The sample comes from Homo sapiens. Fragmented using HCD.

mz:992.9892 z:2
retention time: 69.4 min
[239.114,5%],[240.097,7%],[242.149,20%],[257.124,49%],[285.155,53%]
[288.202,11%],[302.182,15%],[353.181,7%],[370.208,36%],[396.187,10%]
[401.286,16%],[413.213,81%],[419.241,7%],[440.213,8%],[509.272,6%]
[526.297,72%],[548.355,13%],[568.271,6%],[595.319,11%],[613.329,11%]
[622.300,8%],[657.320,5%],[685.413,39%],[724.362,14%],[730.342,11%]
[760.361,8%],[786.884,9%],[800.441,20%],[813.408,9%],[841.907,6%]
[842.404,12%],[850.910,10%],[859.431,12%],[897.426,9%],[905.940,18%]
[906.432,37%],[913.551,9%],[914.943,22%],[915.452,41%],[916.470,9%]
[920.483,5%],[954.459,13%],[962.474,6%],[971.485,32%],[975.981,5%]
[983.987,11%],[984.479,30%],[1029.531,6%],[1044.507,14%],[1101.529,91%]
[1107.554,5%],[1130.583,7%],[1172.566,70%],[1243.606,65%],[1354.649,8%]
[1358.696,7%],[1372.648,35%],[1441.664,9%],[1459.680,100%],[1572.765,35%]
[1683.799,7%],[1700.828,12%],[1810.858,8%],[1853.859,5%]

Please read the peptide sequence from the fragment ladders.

With a charge of 2+, the precursor at m/z 992.9892 amounts to 1983.964 Da as a neutral molecule.

The y ions, taken from the C-terminus, build up from water plus a proton (19.018):
y2 288.202: +269.184 = possibly L/I + R (order not shown)
y3 401.286: +113.084 = L/I
y4 548.355: +147.069 = F
y5 685.413: +137.058 = H
y6 800.441: +115.028 = D
y8 1044.507: +244.066 = possibly D + E (order not shown)
y9 1101.529: +57.022 = G
y10 1172.566: +71.037 = A
y11 1243.606: +71.040 = A
y12 1372.648: +129.042 = E
y13 1459.680: +87.032 = S
y14 1572.765: +113.085 = L/I
y15 1700.828: +128.063 = Q
From the end of the y ladder to the whole peptide (MH+): 284.14 = possibly F + H, or Q + R (order not shown)

b series (read from the N-terminus; start 1.007, a proton):
b2 285.155: +284.148 = possibly Q + R (order not shown)
b3 413.213: +128.058 = Q
b4 526.297: +113.084 = L/I
b5 613.329: +87.032 = S
b7 813.408: +200.079 = possibly A + E (order not shown)
b(n) 1810.858: +997.450 = a gap, left open
The gap from the last b ion to the whole peptide (MH+, less water) is 156.10, which corresponds to R

From b 1810.858, y 288.202 and the neutral mass: 113.08 = L/I

What the steps support is [284.148]QLSEAAG[244.066]DHFLLR; they leave the rest open. Each L may be isoleucine.

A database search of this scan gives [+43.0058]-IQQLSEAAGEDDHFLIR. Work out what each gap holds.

284.148 Da is [+43.0058]-IQ, whose residues add up to 284.148.
244.066 Da is ED, whose residues add up to 244.070.
Calculated mass 1983.965 Da; observed 1983.964 Da.

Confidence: 99%
What each peak is: int QL at 242.149; int QQ at 257.124; b2 at 285.155; y2 at 288.202; int QQL at 370.208; b3-NH3 at 396.187; y3 at 401.286; b3 at 413.213; b4-NH3 at 509.272; b4 at 526.297; y4 at 548.355; b5-H2O at 595.319; b5 at 613.329; y11^2 at 622.300; y5 at 685.413; b6-H2O at 724.362; y13^2 at 730.342; y14^2 at 786.884; y6 at 800.441; b7 at 813.408; y15-H2O^2 at 841.907; y15-NH3^2 at 842.404; y15^2 at 850.910; b16-NH3^2 at 897.426; b16^2 at 905.940; y16-NH3^2 at 906.432; y16^2 at 914.943; y16^2 isotope at 915.452; precursor-H2O^2 at 983.987; precursor-NH3^2 at 984.479; y8 at 1044.507; y9 at 1101.529; y10 at 1172.566; y11 at 1243.606; y12 at 1372.648; y13-H2O at 1441.664; y13 at 1459.680; y14 at 1572.765; y15-NH3 at 1683.799; y15 at 1700.828; b16 at 1810.858